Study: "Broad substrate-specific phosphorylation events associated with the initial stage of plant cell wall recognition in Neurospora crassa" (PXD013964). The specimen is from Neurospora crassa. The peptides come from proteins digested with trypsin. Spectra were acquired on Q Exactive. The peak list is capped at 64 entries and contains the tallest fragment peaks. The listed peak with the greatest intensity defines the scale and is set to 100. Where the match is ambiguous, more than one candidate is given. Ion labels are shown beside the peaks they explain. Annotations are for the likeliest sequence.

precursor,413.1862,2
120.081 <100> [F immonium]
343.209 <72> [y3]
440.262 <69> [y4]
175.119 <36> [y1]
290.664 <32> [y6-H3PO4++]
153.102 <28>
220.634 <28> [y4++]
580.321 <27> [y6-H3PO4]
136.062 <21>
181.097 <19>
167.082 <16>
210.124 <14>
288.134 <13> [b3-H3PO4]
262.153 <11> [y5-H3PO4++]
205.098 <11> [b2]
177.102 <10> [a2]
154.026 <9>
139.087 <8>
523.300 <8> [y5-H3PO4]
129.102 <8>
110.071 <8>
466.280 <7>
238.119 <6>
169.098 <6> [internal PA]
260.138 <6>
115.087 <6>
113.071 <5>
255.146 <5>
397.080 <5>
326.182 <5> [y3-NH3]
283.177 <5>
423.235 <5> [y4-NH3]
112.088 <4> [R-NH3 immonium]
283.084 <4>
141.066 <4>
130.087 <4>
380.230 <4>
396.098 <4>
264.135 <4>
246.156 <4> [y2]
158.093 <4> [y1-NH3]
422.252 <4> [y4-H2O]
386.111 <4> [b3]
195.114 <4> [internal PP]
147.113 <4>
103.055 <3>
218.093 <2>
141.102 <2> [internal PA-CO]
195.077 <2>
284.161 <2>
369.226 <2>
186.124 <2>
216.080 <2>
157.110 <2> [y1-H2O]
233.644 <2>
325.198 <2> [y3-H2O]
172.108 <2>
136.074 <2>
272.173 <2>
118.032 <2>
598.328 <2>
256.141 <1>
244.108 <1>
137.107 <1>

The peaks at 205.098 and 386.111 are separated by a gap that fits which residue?
Difference 181.013, in line with threonine (T) with phosphorylation (residue mass 181.014).

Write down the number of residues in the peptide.
A total of 7 residues.

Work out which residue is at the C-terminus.
R, that is, arginine.

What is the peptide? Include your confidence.
FGT(ph)PPAR
Probability correct: 0.99
Could also be: none found

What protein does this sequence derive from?
Transmembrane domain transporter (NCU03783, Q1K7A0), residues 117 to 123.

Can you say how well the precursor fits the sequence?
The calculated m/z is 413.1864, so the error is -0.4 ppm.

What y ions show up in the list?
y1, y2, y3 and y4.

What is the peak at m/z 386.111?
m/z: 386.111 | Ion: b3 | Description: the first 3 residues (FGT), charge 1+